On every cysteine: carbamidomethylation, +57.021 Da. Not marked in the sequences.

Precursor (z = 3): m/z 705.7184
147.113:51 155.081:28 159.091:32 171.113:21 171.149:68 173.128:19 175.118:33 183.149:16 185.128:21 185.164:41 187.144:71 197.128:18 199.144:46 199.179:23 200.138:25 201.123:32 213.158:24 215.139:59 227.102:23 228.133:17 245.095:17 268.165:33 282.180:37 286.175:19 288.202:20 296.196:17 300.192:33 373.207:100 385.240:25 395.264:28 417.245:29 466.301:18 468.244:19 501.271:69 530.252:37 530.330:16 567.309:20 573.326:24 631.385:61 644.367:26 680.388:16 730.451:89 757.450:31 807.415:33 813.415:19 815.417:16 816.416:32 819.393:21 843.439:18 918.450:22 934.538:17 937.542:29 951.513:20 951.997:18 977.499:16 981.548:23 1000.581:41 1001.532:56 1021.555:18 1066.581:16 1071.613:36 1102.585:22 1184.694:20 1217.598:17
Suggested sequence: VVTIAPGLFDTPM[Oxidation]LASLPEK - 99%
Modified residues: oxidation on M13
Intensity explained: 39%
Bonds covered: 11 of 19
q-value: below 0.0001
Protein match: 3-hydroxyacyl-CoA dehydrogenase type-2 (100114736, A0A7M7G9I7)
Location: 187-206
Order taken from the database: I4-A5, P6-F9, P12-M13, S16-L17, P18-E19
Peak assignments: 147.113 = y1, 171.149 = a2, 199.144 = b2, 268.165 = int. PGL, 282.180 = b3-H2O, 286.175 = int. TIA, 300.192 = b3, 373.207 = y3, 395.264 = b4-H2O, 466.301 = b5-H2O, 501.271 = y9(2+), 573.326 = y5, 644.367 = y6, 757.450 = y7, 807.415 = y15-H2O(2+), 816.416 = y15(2+), 843.439 = y16-NH3(2+), 1001.532 = y9, 1102.585 = y10, 1217.598 = y11

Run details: Sample species: Nasonia vitripennis. The digesting enzyme was trypsin. Spectrometer: Q Exactive HF.